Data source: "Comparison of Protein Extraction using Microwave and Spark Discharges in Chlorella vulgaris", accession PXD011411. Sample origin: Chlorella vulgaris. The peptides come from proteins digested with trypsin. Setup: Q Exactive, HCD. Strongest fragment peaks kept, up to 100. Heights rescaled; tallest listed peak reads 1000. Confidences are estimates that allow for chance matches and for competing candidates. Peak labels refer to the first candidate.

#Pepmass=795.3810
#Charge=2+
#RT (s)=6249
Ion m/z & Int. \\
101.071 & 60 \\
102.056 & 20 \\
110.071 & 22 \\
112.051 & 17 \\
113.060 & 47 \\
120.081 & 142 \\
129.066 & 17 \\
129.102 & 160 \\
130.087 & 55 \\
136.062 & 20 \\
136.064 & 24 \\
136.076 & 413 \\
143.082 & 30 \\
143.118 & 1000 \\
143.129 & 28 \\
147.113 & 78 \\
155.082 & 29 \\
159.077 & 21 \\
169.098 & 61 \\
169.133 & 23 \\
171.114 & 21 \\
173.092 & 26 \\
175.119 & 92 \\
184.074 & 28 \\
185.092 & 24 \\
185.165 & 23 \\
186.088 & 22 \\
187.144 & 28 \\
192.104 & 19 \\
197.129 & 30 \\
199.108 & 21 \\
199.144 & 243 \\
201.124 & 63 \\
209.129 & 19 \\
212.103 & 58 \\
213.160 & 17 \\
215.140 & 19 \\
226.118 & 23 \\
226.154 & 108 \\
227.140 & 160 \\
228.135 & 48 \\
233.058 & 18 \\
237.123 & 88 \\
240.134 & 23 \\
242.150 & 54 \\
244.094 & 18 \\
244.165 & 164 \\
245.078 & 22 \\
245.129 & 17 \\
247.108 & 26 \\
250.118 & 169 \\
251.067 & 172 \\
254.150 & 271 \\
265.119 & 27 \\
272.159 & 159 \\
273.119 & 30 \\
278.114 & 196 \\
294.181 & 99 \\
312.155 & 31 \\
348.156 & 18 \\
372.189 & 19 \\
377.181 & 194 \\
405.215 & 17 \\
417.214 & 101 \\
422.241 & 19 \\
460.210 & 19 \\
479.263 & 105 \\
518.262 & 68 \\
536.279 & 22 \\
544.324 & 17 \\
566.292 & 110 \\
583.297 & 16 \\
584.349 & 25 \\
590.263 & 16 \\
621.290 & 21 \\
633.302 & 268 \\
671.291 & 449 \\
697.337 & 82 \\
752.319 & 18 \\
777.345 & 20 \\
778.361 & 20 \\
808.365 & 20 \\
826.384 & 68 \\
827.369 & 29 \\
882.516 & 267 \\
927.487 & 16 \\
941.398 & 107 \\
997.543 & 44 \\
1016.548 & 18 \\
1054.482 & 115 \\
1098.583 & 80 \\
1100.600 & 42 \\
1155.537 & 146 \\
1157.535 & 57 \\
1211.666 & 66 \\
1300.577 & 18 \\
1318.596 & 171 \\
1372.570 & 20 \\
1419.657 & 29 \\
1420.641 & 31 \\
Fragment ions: y1 +K at 147.113 | y2 +F at 294.181 | y3 +Q at 422.241 | y4 +G at 479.263 | y5 +S at 566.292 | y6 +M at 697.337 | y7 +E at 826.384 | y8 +D at 941.398 | y9 +L at 1054.482 | y10 +T at 1155.537 | y11 +Y at 1318.596 | y12 +T at 1419.657 | b1 +(cam)-L at 171.114 | b2 +T at 272.159 | b4 +YT at 536.279 | y1-H2O at 129.102 | y1-NH3 at 130.087 | y3-NH3 at 405.215 | y7-H2O at 808.365 | y11-H2O at 1300.577 | b2-H2O at 254.150 | b3-H2O at 417.214 | b4-H2O at 518.262 | a1 at 143.118 | a2 at 244.165 | internal GQ at 186.088 | internal TL-CO at 187.144 | internal TL-H2O at 197.129 | internal TL at 215.140 | internal TY-CO at 237.123 | internal DE at 245.078 | internal TY-H2O at 247.108 | internal TY at 265.119 | internal SGQ at 273.119 | Imm-Q at 101.071 | Imm-E at 102.056 | Imm-F at 120.081 | Imm-Y at 136.076
Sequence: (cam)-LTYTLDEMSGQFK
Conf.: fairly high
Mods: carbamidomethylation on the N-terminus
Calculated mass: 1588.7443 Da
Share of listed intensity explained: 52%
From protein: 33kDa oxygen evolving protein of photosystem II (D9Q98_002581, A0A9D4TTL9)